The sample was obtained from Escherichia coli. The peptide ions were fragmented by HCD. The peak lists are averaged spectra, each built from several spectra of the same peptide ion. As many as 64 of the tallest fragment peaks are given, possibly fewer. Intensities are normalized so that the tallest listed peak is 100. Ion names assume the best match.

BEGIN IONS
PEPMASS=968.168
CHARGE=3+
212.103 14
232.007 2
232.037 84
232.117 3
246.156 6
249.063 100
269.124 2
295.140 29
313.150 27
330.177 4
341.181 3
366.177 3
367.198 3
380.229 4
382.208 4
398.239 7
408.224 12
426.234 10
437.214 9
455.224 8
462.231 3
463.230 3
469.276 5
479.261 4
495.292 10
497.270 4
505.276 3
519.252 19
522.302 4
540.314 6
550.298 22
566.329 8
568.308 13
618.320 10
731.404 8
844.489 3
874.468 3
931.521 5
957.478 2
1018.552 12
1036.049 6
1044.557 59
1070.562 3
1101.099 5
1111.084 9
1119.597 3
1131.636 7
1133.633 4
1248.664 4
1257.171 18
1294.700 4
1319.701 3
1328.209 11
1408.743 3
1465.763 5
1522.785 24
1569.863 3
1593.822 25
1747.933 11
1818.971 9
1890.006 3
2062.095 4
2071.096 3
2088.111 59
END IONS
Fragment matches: 246.156 -> y2; 462.231 -> y4; 519.252 -> y5; 618.320 -> y6; 731.404 -> y7; 844.489 -> y8; 931.521 -> y9; 1018.552 -> y10; 1131.636 -> y11; 1294.700 -> y12; 1408.743 -> y13; 1465.763 -> y14; 1522.785 -> y15; 1593.822 -> y16; 2062.095 -> y21
Suggested sequence: N(deam)R(cit)AAPN(deam)TIPTAAKAGGNYLSSLLVGSEAR
Assignment confidence: 70%
Next best: N(deam)RAAPN(deam)TIPTAAKAGGN(deam)YLSSLLVGSEAR (25%)
From protein: Branched-chain-amino-acid aminotransferase (ilvE, P0AB80)
Position in protein: 148-176
Organism: Escherichia coli